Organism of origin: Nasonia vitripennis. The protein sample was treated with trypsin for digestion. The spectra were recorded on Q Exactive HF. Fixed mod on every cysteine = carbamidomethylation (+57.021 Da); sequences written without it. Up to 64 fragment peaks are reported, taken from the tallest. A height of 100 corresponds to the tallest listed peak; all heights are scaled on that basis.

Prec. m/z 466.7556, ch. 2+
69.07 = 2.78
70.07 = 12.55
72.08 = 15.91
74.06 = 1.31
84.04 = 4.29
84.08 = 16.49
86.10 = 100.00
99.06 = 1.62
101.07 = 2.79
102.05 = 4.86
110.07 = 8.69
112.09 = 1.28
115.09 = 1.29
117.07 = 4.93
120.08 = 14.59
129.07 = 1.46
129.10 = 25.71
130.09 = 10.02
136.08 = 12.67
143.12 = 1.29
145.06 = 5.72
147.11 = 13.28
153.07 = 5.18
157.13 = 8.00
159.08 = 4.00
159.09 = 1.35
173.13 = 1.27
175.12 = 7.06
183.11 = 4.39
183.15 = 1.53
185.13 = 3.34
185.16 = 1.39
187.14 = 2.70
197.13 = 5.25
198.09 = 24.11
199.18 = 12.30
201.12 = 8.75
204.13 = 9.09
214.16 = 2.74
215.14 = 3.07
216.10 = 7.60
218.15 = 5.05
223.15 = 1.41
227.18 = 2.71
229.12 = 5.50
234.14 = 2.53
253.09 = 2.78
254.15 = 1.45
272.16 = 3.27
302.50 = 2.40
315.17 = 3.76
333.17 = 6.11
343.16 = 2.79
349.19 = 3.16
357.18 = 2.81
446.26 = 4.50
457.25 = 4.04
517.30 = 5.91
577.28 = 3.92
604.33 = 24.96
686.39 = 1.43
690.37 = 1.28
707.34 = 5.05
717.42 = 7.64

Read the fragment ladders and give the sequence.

For the precursor at m/z 466.7556 in charge state 2+, the neutral mass is 931.497 Da.

Starting from water plus a proton (19.018), the y series reads from the C-terminus:
y1 147.11: +128.09 = K
y2 204.13: +57.02 = G
y3 333.17: +129.04 = E
y4 446.26: +113.09 = L/I
y5 517.30: +71.04 = A
y6 604.33: +87.03 = S
y7 717.42: +113.09 = L/I
MH+ minus the last y ion: 215.08 = a gap consistent with N + T, or Q + S

b series, read from the N-terminus, beginning at a proton (1.007):
b2 145.06: +144.05 = a gap consistent with G + S
b3 216.10: +71.04 = A

Result: <144.05>ALSALEGK, incomplete where a mass is shown. Each L may be isoleucine.

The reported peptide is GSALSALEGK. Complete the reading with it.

GS weighs 144.053, for the gap of 144.05.
Total: 931.497 Da calculated, 931.497 Da from the precursor.

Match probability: 0.99
Ions assigned: 86.10 immonium L/I, 129.10 y(1)-18, 604.33 y(6), 198.09 b(3)-18, 84.08 immonium K-17, 147.11 y(1), 130.09 y(1)-17, 204.13 y(2), 201.12 LS internal, 157.13 AL-28 internal, 717.42 y(7), 216.10 b(3), 333.17 y(3), 517.30 y(5), 145.06 b(2), 117.07 a(2), 102.05 immonium E, 446.26 y(4), 183.11 LS-18 internal, 84.04 immonium E-18, 159.08 SA internal, 315.17 y(3)-18, 185.13 AL internal, 272.16 SAL internal, 254.15 SAL-18 internal, 173.13 LS-28 internal